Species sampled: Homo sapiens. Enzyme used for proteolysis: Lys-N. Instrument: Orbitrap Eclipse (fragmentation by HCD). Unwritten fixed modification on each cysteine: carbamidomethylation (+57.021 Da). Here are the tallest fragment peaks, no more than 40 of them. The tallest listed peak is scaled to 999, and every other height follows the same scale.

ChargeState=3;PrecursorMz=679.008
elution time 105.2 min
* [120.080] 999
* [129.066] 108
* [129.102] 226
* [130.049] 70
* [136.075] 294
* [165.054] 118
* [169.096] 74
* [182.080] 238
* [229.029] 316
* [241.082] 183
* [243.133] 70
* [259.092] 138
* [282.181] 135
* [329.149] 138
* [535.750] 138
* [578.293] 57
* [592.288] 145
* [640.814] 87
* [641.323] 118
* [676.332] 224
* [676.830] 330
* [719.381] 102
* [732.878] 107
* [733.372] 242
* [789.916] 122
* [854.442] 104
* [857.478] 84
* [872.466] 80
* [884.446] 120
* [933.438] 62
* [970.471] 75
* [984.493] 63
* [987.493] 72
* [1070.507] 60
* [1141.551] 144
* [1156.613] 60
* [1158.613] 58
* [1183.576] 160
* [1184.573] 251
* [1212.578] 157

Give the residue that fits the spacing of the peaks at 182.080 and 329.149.
Spacing 147.069 -> phenylalanine (F), residue mass 147.068.

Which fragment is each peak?
y1 at 182.080, y2 at 329.149, b8 at 933.438, b9 at 1070.507, b9^2 at 535.750, b10 at 1183.576, b10^2 at 592.288, b11^2 at 640.814, b12^2 at 676.332, b13^2 at 732.878, b3-NH3 at 282.181, internal PA at 169.096, internal LE at 243.133, immonium F at 120.080, immonium Y at 136.075, b12^2+i at 676.830

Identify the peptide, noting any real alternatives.
KIGDQEFDHLPALLEFY, probability 99%

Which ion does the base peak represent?
At m/z 120.080 the ion is immonium F, which denotes the immonium ion of phenylalanine.